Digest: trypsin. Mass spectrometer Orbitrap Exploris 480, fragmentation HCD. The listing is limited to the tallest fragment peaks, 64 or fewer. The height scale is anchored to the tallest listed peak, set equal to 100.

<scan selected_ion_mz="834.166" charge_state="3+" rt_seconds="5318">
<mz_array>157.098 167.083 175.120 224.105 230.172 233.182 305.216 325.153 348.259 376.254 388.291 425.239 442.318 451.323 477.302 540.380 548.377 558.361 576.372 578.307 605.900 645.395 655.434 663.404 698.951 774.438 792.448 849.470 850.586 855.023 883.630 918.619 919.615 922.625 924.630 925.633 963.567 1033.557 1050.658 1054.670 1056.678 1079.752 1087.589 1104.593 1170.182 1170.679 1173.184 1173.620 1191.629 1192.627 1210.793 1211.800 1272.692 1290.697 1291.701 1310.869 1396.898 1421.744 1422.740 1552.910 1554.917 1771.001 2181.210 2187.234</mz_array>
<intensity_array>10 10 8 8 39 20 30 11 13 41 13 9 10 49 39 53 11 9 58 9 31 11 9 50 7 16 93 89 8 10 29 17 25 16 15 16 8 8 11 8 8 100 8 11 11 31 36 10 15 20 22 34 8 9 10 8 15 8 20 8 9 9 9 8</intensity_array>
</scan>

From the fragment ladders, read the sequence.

Precursor m/z = 834.166, charge = 3+, neutral mass = 2499.476 Da.

For the y series, read from the C-terminus and start from water plus a proton (19.018):
y1 451.323: +432.305 = K(+304.21)
y2 883.630: +432.307 = K(+304.21)
y4 1079.752: +196.122 = possibly P + V
y5 1210.793: +131.041 = M
y7 1396.898: +186.105 = possibly S + V
Whole peptide (MH+) minus the last y ion: 1103.59 = unidentified residues

b ions: N-terminus first, starting mass one proton (1.007):
b1 376.254: +375.247 = A with the terminal +304.21
b2 477.302: +101.048 = T
b3 576.372: +99.070 = V
b4 663.404: +87.032 = S
b5 792.448: +129.044 = E
b6 849.470: +57.022 = G
b8 1033.557: +184.087 = possibly P + S
b9 1104.593: +71.036 = A
b10 1191.629: +87.036 = S
b11 1290.697: +99.068 = V
b12 1421.744: +131.047 = M

Together the steps give (+304.21)-ATVSEG[gap 184.087]ASVM[gap 196.122]K(+304.21)K(+304.21), with each open stretch written as its mass.

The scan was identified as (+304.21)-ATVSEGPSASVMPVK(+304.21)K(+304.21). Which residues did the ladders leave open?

PS weighs 184.085, for the gap of 184.087.
PV weighs 196.121, for the gap of 196.122.
The whole peptide comes to 2499.455 Da, against 2499.476 measured.

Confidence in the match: almost certain
Marked peaks: y1 (451.323), y2 (883.630), y2++ (442.318), y4 (1079.752), y4++ (540.380), y5 (1210.793), y5++ (605.900), y6++ (655.434), y7 (1396.898), y7++ (698.951), y11++ (855.023), b1 (376.254), b2 (477.302), b3 (576.372), b4 (663.404), b5 (792.448), b6 (849.470), b8 (1033.557), b9 (1104.593), b10 (1191.629), b11 (1290.697), b12 (1421.744), b3-H2O (558.361), b4-H2O (645.395), b5-H2O (774.438), b10-H2O (1173.620), b11-H2O (1272.692), a1 (348.259), a3 (548.377), whole tag (305.216), b10 M+1 (1192.627), b11 M+1 (1291.701)